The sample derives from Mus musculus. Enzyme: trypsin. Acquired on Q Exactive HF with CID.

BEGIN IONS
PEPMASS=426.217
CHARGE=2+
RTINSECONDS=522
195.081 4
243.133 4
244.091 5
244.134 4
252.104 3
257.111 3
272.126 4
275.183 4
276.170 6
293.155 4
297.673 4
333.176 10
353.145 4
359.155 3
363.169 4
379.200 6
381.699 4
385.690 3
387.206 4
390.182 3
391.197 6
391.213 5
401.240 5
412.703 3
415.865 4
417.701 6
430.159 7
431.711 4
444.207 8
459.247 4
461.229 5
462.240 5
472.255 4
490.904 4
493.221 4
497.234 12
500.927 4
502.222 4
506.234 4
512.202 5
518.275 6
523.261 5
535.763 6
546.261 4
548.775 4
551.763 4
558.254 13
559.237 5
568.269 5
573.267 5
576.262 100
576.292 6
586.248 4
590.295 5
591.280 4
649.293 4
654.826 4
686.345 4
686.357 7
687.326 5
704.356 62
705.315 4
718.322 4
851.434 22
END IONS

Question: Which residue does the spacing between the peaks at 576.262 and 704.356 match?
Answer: Difference 128.094, in line with lysine (K) (residue mass 128.095).

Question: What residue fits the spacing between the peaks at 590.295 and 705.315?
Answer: Here the gap is 115.020, a match for aspartate (D) with its residue mass of 115.027.

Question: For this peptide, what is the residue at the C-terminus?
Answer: K, that is, lysine.

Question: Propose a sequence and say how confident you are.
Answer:
- FKDQADK, probability 0.99

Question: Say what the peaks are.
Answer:
m/z 333.176: y3 +ADK
m/z 461.229: y4 +Q
m/z 576.262: y5 +D
m/z 704.356: y6 +K
m/z 276.170: b2 +FK
m/z 391.197: b3 +D
m/z 590.295: b5 +QA
m/z 705.315: b6 +D
m/z 444.207: y4-17
m/z 558.254: y5-18
m/z 559.237: y5-17
m/z 686.345: y6-18
m/z 687.326: y6-17
m/z 502.222: b4-17
m/z 573.267: b5-17
m/z 417.701: p-17^2
m/z 244.091: int DQ
m/z 430.159: int DQAD

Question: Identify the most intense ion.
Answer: At m/z 576.262: y5, corresponding to the last 5 residues (DQADK), charge 1+.